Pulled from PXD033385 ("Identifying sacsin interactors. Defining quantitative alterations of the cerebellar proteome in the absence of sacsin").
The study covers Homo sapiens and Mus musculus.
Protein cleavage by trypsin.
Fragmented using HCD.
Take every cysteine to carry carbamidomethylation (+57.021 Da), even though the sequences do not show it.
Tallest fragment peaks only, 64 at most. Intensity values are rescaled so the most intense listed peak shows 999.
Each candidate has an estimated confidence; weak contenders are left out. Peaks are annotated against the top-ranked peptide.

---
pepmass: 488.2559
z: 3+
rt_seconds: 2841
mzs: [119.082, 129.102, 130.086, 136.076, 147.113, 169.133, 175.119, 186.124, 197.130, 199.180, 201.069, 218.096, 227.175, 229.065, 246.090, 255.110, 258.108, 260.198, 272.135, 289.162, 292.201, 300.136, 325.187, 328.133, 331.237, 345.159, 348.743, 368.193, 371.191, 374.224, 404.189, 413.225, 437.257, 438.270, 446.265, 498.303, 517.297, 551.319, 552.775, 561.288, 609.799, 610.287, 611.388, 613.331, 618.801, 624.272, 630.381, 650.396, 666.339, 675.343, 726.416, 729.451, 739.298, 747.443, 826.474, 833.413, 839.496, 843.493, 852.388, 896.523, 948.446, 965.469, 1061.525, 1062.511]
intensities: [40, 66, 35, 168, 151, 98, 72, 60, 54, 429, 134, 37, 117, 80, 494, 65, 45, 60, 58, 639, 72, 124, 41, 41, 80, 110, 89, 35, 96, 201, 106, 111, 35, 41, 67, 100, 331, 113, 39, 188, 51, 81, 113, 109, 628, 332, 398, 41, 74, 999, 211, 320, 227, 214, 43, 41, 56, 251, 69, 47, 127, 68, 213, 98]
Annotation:
136.076,immonium Y
175.119,y1+
199.180,a2+
227.175,b2+
272.135,y2-NH3+
289.162,y2+
404.189,y3+
498.303,b4+
552.775,y9-NH3++
561.288,y9++
609.799,y10-H2O++
610.287,y10-NH3++
611.388,b5+
618.801,y10++
624.272,y5+
666.339,y11-H2O++
675.343,y11++
739.298,y6+
839.496,b7+
852.388,y7+
896.523,b8+
948.446,y8-NH3+
965.469,y8+
Putative peptide: ILDRLLDGYDNR
ID confidence: very likely, 90%
Other possibilities: nothing close
Modified residues: none | Formula: C63H103N19O21 | Calculated mass: 1461.7576 Da | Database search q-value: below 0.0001 | Measured neutral mass: 1461.746 Da | Order not fixed by the main ion series: none
Likely interfering peptide: MNVLADALK, charge 2, m/z 487.77; its peaks: y1+ 147.113, b2+ 246.090, y2+ 260.198, b3+ 345.159, y5+ 517.297, y6+ 630.381, y7+ 729.451, y8+ 843.493